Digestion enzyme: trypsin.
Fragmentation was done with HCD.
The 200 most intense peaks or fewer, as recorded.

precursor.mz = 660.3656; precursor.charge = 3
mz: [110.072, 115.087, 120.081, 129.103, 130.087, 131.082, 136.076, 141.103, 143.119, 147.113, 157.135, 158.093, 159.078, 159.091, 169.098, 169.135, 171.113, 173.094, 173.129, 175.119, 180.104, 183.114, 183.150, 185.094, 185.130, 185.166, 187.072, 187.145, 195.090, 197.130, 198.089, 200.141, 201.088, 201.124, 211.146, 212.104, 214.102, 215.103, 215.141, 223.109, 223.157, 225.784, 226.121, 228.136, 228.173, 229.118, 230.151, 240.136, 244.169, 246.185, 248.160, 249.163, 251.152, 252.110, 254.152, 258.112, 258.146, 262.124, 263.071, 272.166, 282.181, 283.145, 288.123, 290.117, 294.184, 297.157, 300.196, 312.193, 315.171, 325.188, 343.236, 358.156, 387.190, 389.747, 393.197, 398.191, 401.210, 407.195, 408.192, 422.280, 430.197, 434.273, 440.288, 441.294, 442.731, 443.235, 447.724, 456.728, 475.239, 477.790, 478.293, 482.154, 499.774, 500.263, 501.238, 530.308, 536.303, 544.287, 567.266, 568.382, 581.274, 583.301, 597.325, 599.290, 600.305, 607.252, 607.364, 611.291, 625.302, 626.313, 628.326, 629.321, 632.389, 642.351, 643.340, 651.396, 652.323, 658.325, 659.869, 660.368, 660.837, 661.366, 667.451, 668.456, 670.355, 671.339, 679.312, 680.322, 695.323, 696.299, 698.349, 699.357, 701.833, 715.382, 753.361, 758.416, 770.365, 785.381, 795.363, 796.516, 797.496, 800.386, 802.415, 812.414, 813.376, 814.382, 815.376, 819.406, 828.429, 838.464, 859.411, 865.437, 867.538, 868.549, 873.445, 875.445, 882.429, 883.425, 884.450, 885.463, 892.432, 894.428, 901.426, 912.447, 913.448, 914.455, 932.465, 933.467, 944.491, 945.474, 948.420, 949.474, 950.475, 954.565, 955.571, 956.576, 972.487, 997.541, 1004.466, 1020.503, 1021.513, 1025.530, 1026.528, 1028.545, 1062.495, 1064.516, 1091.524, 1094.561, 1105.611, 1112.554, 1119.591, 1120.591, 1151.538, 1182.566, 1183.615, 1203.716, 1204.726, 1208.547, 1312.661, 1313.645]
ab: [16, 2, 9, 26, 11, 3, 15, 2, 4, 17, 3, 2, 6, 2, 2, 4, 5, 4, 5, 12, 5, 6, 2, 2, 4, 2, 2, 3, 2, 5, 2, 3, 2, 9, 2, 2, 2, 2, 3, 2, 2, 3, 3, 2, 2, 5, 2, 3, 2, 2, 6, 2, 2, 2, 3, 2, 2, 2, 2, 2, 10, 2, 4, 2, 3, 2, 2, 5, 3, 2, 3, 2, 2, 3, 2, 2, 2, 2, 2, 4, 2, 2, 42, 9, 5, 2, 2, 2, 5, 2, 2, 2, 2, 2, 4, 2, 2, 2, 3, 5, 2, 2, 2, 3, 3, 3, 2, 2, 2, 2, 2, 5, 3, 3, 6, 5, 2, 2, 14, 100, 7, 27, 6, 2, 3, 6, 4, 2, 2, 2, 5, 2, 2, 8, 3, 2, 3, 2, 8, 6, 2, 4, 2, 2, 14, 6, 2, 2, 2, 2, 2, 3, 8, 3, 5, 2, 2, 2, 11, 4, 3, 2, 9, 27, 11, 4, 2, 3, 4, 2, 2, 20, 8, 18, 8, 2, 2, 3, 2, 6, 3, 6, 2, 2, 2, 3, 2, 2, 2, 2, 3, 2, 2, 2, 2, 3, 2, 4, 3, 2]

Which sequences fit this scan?
VDEREPSVISAEVKPPVK (98%)

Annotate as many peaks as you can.
147.113 is y1 +K, 246.185 is y2 +V, 343.236 is y3 +P, 440.288 is y4 +P, 568.382 is y5 +K, 667.451 is y6 +V, 867.538 is y8 +AE, 434.273 is y8++, 954.565 is y9 +S, 477.790 is y9++, 813.376 is b7, 407.195 is b7++, 912.447 is b8 +V, 456.728 is b8++, 1025.530 is b9 +I, 1112.554 is b10 +S, 129.103 is y1-H2O, 130.087 is y1-NH3, 228.173 is y2-H2O, 422.280 is y4-H2O, 389.747 is y7-H2O++, 795.363 is b7-H2O, 398.191 is b7-H2O++, 894.428 is b8-H2O, 447.724 is b8-H2O++, 1094.561 is b10-H2O, 583.301 is b11-H2O++, 785.381 is a7, 884.450 is a8, 997.541 is a9, 660.368 is p+++, 294.184 is internal PPV, 387.190 is internal SAEV, 441.294 is y4 iso1, 478.293 is y9++ iso1, 668.456 is y6 iso1, 814.382 is b7 iso1, 868.549 is y8 iso1, 913.448 is b8 iso1, 914.455 is b8 iso2, 955.571 is y9 iso1, 956.576 is y9 iso2, 1026.528 is b9 iso1

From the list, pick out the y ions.
y1, y2, y3, y4, y5, y6, y8 and y9.